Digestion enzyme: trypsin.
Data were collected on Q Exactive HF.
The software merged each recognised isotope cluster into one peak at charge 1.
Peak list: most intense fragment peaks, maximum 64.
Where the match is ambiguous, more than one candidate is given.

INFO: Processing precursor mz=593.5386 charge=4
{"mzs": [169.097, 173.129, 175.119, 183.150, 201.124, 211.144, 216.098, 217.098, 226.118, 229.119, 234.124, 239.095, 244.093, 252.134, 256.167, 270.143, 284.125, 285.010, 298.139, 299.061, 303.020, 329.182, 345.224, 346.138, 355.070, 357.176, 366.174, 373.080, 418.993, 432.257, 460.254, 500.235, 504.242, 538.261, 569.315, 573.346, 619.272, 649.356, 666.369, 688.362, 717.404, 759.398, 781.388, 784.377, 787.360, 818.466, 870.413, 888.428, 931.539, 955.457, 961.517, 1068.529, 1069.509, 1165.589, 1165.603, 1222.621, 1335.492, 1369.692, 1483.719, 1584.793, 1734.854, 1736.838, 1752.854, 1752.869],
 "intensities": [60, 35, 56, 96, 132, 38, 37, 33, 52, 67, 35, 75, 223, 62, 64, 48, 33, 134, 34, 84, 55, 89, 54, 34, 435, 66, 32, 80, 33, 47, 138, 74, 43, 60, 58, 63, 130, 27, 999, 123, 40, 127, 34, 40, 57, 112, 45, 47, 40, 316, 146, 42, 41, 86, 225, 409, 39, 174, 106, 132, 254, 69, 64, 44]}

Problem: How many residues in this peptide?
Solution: Residues: 22.

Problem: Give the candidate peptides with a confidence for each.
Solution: AGDLFDPATNFGPLSSDPHREK
Probability: 99%

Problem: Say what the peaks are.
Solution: int(PA) at 169.097 | int(LS-CO) at 173.129 | int(PL-CO) at 183.150 | int(LS) at 201.124 | int(PL) at 211.144 | a3 at 216.098 | int(DL) at 229.119 | b3 at 244.093 | int(PAT-H2O) at 252.134 | int(PAT) at 270.143 | int(DPA) at 284.125 | a4 at 329.182 | b4 at 357.176 | y3 at 432.257 | int(PLSSD) at 500.235 | b5 at 504.242 | y4 at 569.315 | b6 at 619.272 | y5 at 666.369 | y6 at 781.388 | y14-NH3 2+ at 784.377 | b8 at 787.360 | b9-H2O at 870.413 | y8 at 955.457 | y9 at 1068.529 | y10 at 1165.589 | y11 at 1222.621 | y12 at 1369.692 | y13 at 1483.719 | y14 at 1584.793 | y16-H2O at 1734.854 | y16 at 1752.869

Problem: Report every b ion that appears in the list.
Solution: b3, b4, b5, b6 and b8.

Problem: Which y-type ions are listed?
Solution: y3, y4, y5, y6, y8, y9, y10, y11, y12, y13, y14 and y16.

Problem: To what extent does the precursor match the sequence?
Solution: The calculated m/z is 593.5383, so the error is +0.5 ppm.